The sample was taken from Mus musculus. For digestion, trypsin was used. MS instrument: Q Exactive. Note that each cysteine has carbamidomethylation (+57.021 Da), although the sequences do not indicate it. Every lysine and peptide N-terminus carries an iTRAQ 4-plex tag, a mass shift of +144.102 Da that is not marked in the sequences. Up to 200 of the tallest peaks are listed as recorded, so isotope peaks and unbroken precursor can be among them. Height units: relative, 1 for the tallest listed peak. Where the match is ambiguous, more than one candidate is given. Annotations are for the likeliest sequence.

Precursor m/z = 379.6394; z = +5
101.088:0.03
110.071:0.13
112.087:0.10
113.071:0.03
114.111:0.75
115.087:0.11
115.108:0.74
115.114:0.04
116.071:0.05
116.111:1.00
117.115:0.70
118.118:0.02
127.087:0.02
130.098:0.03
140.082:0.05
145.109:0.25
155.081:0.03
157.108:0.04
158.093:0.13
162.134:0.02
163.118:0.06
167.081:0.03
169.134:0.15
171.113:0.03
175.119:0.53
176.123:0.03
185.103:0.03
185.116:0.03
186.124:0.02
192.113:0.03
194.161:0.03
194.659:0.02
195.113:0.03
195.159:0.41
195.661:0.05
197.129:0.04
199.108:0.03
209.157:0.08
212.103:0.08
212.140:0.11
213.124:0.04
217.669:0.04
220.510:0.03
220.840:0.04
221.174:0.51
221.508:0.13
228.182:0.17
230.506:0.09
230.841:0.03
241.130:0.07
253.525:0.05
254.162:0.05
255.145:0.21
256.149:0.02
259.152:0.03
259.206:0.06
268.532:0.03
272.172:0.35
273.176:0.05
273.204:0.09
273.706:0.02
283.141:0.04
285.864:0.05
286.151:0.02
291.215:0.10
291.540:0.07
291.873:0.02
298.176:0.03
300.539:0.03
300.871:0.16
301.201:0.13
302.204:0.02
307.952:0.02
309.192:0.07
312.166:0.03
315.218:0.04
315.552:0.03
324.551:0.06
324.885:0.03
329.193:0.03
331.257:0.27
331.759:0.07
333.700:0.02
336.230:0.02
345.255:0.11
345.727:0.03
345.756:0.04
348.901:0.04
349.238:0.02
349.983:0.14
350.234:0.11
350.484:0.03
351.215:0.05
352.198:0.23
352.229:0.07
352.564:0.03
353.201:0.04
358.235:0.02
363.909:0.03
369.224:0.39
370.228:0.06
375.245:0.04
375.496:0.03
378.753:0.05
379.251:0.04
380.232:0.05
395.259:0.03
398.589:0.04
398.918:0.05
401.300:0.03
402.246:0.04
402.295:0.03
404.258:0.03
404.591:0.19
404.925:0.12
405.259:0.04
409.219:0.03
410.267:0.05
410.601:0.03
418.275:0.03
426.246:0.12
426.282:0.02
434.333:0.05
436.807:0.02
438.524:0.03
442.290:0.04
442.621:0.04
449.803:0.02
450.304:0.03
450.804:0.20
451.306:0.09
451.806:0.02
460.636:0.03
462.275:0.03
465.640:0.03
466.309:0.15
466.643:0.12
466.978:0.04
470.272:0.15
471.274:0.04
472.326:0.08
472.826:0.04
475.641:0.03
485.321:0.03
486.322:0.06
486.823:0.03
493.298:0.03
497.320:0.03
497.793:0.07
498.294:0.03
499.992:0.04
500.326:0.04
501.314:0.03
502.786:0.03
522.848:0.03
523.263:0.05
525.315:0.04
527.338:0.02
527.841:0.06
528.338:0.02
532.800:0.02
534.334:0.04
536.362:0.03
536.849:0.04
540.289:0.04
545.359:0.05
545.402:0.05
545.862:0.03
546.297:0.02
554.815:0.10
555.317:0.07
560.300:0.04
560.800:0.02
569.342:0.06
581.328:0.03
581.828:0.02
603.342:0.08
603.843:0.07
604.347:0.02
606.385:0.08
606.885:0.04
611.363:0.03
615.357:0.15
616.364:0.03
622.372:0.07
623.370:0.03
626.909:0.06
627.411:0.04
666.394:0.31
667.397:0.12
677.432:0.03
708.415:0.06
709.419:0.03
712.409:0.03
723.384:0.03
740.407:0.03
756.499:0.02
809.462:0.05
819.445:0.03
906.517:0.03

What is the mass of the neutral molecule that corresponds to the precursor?
It comes to 1893.161 Da, via (m/z − 1.00728) × 5.

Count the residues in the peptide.
A total of 13 residues.

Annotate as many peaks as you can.
175.119 is y1, 272.172 is y2, 369.224 is y3, 185.116 is y3²⁺, 470.272 is y4, 569.342 is y5, 666.394 is y6, 333.700 is y6²⁺, 462.275 is y8²⁺, 497.793 is y9²⁺, 554.815 is y10²⁺, 603.342 is y11²⁺, 493.298 is y12³⁺, 209.157 is b1²⁺, 345.255 is b2²⁺, 230.506 is b2³⁺, 450.804 is b4²⁺, 300.871 is b4³⁺, 486.322 is b5²⁺, 324.551 is b5³⁺, 536.849 is b6²⁺, 358.235 is b6³⁺, 410.267 is b7³⁺, 442.621 is b8³⁺, 475.641 is b9³⁺, 157.108 is y1-H2O, 158.093 is y1-NH3, 254.162 is y2-H2O, 255.145 is y2-NH3, 351.215 is y3-H2O, 352.198 is y3-NH3, 906.517 is y8-NH3, 546.297 is y10-NH3²⁺, 442.290 is b4-NH3²⁺, 527.841 is b6-H2O²⁺, 606.385 is b7-NH3²⁺, 283.141 is internal-PNA, 298.176 is internal-PVT, 329.193 is internal-ATR, 426.246 is internal-ATRP, 540.289 is internal-PNATR, 112.087 is imm. R-NH3, 145.109 is intact tag, 114.111 is reporter ion, 115.108 is reporter ion, 115.114 is reporter ion, 116.111 is reporter ion, 117.115 is reporter ion, 118.118 is reporter ion M+1, 176.123 is y1 M+1, 230.841 is b2³⁺ M+1, 256.149 is y2-NH3 M+1, 273.176 is y2 M+1, 324.885 is b5³⁺ M+1, 345.756 is b2²⁺ M+1, 353.201 is y3-NH3 M+1, 370.228 is y3 M+1, 410.601 is b7³⁺ M+1, 451.306 is b4²⁺ M+1, 451.806 is b4²⁺ M+2, 471.274 is y4 M+1, 486.823 is b5²⁺ M+1, 498.294 is y9²⁺ M+1, 528.338 is b6-H2O²⁺ M+1, 555.317 is y10²⁺ M+1, 603.843 is y11²⁺ M+1, 604.347 is y11²⁺ M+2, 606.885 is b7-NH3²⁺ M+1, 667.397 is y6 M+1

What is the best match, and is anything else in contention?
1. KKPNATRPVTPPR | 0.99

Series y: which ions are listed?
y1, y2, y3, y4, y5, y6, y8, y9, y10, y11 and y12.